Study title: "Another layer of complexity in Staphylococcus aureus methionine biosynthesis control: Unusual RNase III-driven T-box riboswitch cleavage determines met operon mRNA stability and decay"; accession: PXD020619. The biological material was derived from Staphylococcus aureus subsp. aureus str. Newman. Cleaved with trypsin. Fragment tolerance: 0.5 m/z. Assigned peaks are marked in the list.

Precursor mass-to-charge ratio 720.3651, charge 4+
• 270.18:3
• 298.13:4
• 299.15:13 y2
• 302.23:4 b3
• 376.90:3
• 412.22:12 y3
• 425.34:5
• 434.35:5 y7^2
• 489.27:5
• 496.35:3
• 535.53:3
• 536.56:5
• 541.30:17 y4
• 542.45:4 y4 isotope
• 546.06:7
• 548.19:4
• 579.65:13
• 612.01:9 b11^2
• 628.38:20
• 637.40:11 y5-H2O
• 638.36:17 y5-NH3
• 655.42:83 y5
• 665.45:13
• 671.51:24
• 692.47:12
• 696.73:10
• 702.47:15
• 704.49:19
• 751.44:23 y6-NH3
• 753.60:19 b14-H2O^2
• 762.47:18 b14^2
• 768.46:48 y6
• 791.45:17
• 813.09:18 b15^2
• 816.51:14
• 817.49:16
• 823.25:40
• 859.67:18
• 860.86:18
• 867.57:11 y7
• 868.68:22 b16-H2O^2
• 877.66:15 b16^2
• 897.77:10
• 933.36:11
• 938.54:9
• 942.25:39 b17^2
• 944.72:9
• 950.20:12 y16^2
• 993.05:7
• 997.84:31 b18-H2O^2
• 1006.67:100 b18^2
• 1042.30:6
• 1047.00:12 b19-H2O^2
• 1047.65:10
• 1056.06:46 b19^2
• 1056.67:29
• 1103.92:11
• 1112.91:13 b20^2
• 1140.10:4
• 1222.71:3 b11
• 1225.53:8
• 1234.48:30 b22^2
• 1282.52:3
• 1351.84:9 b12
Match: IGMISEIVHLEETATEEEVLNELNR(+10.01) [0.99]
Molecular formula: C116[13C]6H202N28[15N]4O45S
Calculated monoisotopic mass: 2877.4305 Da
Error: +0.3 ppm
Bond coverage: 14 of 24
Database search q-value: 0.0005
Species: Staphylococcus aureus
Residues whose order the peaks leave open: I1-M3, I4-H9, L10-E11, T13-A14, N24-R25